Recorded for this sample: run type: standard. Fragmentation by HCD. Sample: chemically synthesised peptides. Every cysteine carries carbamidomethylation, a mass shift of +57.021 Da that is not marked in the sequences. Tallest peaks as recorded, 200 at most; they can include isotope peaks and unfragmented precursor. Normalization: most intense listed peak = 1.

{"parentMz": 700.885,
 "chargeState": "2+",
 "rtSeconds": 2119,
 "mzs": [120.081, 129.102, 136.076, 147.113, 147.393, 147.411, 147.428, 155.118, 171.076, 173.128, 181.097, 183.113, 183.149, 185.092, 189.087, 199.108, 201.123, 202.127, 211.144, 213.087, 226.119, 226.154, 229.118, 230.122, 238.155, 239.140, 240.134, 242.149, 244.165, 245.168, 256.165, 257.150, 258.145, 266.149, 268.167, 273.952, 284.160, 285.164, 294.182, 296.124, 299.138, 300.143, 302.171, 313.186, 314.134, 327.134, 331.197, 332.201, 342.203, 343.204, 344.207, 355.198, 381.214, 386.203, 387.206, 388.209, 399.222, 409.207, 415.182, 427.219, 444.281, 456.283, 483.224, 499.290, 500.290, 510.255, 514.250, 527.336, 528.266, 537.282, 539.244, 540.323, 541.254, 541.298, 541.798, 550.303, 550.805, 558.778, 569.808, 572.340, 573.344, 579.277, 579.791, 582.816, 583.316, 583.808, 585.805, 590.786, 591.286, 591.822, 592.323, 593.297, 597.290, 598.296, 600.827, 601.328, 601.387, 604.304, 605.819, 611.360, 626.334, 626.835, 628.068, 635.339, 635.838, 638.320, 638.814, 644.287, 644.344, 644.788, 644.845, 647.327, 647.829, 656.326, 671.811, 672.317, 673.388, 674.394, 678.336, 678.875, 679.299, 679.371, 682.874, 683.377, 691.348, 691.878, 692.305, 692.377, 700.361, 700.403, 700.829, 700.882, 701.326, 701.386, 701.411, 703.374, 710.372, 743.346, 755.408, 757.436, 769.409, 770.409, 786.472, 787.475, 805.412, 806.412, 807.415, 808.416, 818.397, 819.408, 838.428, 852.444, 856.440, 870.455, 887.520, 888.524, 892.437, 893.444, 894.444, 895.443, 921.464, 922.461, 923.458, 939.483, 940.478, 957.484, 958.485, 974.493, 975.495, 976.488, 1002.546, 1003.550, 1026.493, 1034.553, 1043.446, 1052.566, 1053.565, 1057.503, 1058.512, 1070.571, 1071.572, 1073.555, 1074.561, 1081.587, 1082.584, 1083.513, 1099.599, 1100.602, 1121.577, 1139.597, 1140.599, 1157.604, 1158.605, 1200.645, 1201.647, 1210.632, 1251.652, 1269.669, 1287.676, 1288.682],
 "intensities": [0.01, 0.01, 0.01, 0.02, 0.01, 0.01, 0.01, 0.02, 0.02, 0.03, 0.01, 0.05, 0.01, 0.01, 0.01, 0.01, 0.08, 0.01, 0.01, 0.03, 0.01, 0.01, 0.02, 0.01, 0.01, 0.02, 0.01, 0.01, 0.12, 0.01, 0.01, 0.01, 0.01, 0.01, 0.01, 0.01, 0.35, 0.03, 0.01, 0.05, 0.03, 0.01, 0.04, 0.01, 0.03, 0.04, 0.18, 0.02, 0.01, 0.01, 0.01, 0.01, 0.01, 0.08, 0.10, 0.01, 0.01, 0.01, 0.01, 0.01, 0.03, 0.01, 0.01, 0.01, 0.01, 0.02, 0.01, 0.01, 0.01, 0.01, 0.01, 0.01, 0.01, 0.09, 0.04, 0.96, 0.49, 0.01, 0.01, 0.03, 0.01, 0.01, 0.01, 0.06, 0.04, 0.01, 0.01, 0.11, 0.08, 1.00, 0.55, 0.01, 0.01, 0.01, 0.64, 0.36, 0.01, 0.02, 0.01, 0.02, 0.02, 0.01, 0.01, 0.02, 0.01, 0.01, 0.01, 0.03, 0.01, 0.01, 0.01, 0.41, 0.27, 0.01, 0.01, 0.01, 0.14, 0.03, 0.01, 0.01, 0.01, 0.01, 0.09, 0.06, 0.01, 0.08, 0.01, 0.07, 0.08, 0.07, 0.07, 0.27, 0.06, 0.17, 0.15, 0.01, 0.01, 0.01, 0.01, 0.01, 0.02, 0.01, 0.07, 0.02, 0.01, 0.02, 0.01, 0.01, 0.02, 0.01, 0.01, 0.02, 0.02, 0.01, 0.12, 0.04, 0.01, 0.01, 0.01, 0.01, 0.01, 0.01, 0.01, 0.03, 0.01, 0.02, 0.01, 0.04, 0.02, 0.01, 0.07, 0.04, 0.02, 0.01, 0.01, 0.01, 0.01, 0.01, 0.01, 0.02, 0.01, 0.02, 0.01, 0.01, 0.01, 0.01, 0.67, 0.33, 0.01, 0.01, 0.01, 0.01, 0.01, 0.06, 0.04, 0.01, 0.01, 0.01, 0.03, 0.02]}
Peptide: LSTPDTLTQISPK
Conf.: 0.99
Competing matches: none found
PTMs: none
Elemental formula: C61H105N15O22
Theoretical neutral mass: 1399.7559 Da
Neutral mass: 1399.755 Da
Order not fixed by the main ion series: none
Peak identities:
129.102	y1-H2O
147.113	y1
171.076	internal ST-H2O
173.128	a2
181.097	internal TP-H2O
183.113	b2-H2O
185.092	internal SP
189.087	internal ST
199.108	internal TP
201.123	b2
202.127	b2 isotope
213.087	internal PD
226.154	y2-H2O
242.149	internal QI
244.165	y2
245.168	y2 isotope
284.160	b3-H2O
285.164	b3-H2O isotope
296.124	internal TPD-H2O
302.171	b3
313.186	y3-H2O
314.134	internal TPD
331.197	y3
332.201	y3 isotope
381.214	b4-H2O
399.222	b4
415.182	internal TPDT
427.219	internal PDTL
444.281	y4
456.283	internal LTQI
514.250	b5
528.266	internal PDTLT
541.298	y10-H2O(2+)
541.798	y10-H2O(2+) isotope
550.303	y10(2+)
550.805	y10(2+) isotope
572.340	y5
573.344	y5 isotope
591.822	y11-H2O(2+)
592.323	y11-H2O(2+) isotope
597.290	b6-H2O
598.296	b6-H2O isotope
600.827	y11(2+)
601.328	y11(2+) isotope
635.339	y12-H2O(2+)
635.838	y12-H2O(2+) isotope
644.344	y12(2+)
644.845	y12(2+) isotope
656.326	internal PDTLTQ
673.388	y6
674.394	y6 isotope
691.878	precursor-H2O(2+)
692.377	precursor-H2O(2+) isotope
700.882	precursor(2+)
701.386	precursor(2+) isotope
710.372	b7-H2O
786.472	y7
787.475	y7 isotope
887.520	y8
888.524	y8 isotope
939.483	b9-H2O
940.478	b9-H2O isotope
957.484	b9
958.485	b9 isotope
1002.546	y9
1003.550	y9 isotope
1052.566	b10-H2O
1053.565	b10-H2O isotope
1070.571	b10
1071.572	b10 isotope
1081.587	y10-H2O
1082.584	y10-H2O isotope
1099.599	y10
1100.602	y10 isotope
1139.597	b11-H2O
1140.599	b11-H2O isotope
1157.604	b11
1158.605	b11 isotope
1200.645	y11
1201.647	y11 isotope
1269.669	y12-H2O
1287.676	y12
1288.682	y12 isotope